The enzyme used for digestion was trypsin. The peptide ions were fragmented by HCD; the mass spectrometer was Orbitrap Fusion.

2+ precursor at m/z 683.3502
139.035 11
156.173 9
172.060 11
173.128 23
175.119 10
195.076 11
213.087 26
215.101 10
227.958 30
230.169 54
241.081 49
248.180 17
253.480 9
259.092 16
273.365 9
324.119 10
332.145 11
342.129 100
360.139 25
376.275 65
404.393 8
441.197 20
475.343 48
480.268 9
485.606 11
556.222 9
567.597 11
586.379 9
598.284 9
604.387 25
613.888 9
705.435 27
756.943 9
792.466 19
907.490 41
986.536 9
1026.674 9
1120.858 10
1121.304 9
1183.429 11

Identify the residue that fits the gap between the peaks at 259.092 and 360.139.
The distance between the peaks is 101.047, which fits the residue mass of threonine (T), 101.048.

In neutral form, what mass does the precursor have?
Computed: 1364.686 Da. Method: (m/z − 1.00728) × 2.

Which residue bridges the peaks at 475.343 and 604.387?
With a residue mass of 129.043, glutamate (E) matches the gap of 129.044.

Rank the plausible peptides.
(+42.01)-SETVDSTEVK(+229.16) [almost certain, 99%]

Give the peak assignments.
b3-H2O+ (342.13); y1+ (376.28); tag ion (230.17); b2-H2O+ (241.08); y2+ (475.34); y6+ (907.49); y4+ (705.44); b3+ (360.14); y3+ (604.39); b4-H2O+ (441.20); y5+ (792.47); b2+ (259.09); a3+ (332.15); int(VD) (215.10); y3-H2O+ (586.38); b5-H2O+ (556.22)

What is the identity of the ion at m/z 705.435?
The m/z 705.435 peak is y4+, meaning the last 4 residues (TEVK), charge 1+.